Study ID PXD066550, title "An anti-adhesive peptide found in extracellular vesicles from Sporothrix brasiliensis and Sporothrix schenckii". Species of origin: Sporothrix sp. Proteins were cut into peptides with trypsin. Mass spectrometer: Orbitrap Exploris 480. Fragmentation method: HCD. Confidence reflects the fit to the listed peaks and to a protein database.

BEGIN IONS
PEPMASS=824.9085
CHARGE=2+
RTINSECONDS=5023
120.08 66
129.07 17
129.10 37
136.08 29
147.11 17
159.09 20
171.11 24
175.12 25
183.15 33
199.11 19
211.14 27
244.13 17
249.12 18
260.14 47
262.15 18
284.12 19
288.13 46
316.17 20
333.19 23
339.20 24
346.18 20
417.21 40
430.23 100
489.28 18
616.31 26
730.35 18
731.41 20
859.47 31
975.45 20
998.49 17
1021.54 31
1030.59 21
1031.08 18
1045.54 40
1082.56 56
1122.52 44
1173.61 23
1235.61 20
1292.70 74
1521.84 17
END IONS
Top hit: EFAQQWQEIVQSR
Reliability: 0.99
Close rivals: -
Mods: none
Molecular formula: C73H109N21O23
Matched intensity: 32%
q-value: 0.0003
Measured neutral mass: 1647.802 Da
Annotated peaks:
- imm(F), 120.08
- imm(W), 159.09
- y1, 175.12
- a2, 249.12
- y2, 262.15
- y7++, 430.23
- y4, 489.28
- y6, 731.41
- y7, 859.47
- y8, 1045.54
- y9, 1173.61